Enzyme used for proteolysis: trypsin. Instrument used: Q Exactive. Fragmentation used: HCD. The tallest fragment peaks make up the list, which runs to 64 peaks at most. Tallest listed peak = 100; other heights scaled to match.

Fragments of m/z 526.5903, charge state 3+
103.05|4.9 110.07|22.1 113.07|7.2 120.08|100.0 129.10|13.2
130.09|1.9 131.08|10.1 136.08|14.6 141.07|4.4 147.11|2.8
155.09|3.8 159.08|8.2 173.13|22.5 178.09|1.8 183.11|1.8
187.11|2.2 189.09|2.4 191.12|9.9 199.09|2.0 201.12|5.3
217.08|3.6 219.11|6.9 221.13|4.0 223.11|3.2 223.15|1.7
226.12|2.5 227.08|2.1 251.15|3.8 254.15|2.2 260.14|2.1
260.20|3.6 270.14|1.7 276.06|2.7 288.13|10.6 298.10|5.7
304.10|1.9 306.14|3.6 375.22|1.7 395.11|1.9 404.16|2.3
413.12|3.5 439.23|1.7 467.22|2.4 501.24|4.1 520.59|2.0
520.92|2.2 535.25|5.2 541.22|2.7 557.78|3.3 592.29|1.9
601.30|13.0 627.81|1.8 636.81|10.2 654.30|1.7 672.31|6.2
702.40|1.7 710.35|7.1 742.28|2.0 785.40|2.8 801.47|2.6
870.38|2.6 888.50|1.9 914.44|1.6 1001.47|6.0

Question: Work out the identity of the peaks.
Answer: 260.20 y(2); 375.22 y(3); 535.25 y(4); 672.31 y(5); 785.40 y(6); 914.44 y(7); 1001.47 y(8); 501.24 y(8)^2; 557.78 y(9)^2; 601.30 y(10)^2; 636.81 y(11)^2; 710.35 y(12)^2; 159.08 b(2); 306.14 b(3); 654.30 y(5)-H2O; 592.29 y(10)-H2O^2; 627.81 y(11)-H2O^2; 141.07 b(2)-H2O; 288.13 b(3)-H2O; 131.08 a(2); 520.59 prec-H2O^3; 173.13 SL-CO internal; 183.11 SL-H2O internal; 189.09 SE-CO internal; 191.12 FA-CO internal; 201.12 SL internal; 217.08 SE internal; 219.11 FA internal; 223.15 LH-CO internal; 251.15 LH internal; 276.06 C[Carbamidomethyl]D internal; 298.10 HC[Carbamidomethyl] internal; 404.16 C[Carbamidomethyl]DK internal; 413.12 HC[Carbamidomethyl]D internal; 467.22 SELH internal; 541.22 HC[Carbamidomethyl]DK internal; 110.07 immonium H; 120.08 immonium F; 520.92 prec-H2O^3 iso1

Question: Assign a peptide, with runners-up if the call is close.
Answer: GTFASLSELHC[Carbamidomethyl]DKL - firm, 99%

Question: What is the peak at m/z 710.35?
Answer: The peak at m/z 710.35 is y(12)^2: the last 12 residues (FASLSELHCDKL), charge 2+.

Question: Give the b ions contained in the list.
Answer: b2 and b3.

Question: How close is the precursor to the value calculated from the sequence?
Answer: The deviation from the calculated m/z of 526.5925 is -4.1 ppm.